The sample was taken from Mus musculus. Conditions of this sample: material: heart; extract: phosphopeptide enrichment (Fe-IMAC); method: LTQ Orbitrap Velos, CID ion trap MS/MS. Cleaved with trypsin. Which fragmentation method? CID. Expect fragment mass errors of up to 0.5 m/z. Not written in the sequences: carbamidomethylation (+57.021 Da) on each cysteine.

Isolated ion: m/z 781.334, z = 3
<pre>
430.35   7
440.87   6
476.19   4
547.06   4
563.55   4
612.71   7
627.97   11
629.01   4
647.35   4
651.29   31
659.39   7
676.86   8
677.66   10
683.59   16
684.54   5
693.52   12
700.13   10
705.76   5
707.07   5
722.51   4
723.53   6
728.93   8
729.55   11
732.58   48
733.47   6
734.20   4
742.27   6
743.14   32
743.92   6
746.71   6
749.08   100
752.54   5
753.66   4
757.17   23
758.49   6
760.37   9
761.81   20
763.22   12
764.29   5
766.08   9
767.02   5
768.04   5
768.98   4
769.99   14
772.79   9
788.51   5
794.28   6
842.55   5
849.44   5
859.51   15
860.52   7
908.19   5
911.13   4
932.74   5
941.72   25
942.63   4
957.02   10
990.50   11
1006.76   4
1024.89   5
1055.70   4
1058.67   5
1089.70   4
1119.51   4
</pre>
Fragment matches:
659.39  y6
859.51  y8 +AE
990.50  y9 +M
1119.51  y10 +E
732.58  y13²⁺ +VNM
676.86  b11²⁺
957.02  b16²⁺
1058.67  y19-H3PO4²⁺
563.55  b10-H3PO4²⁺
627.97  b11-H3PO4²⁺
693.52  b12-H3PO4²⁺
728.93  b13-H3PO4²⁺
908.19  b16-H3PO4²⁺
749.08  parent-H3PO4³⁺
860.52  y8 isotope
Possible peptides: {"KAVS[+79.9663]M[+15.9949]HEVNMEMAENDPVSK": "55%", "KAVS[+79.9663]MHEVNM[+15.9949]EMAENDPVSK": "45%"}
These differ only in where the modification sits.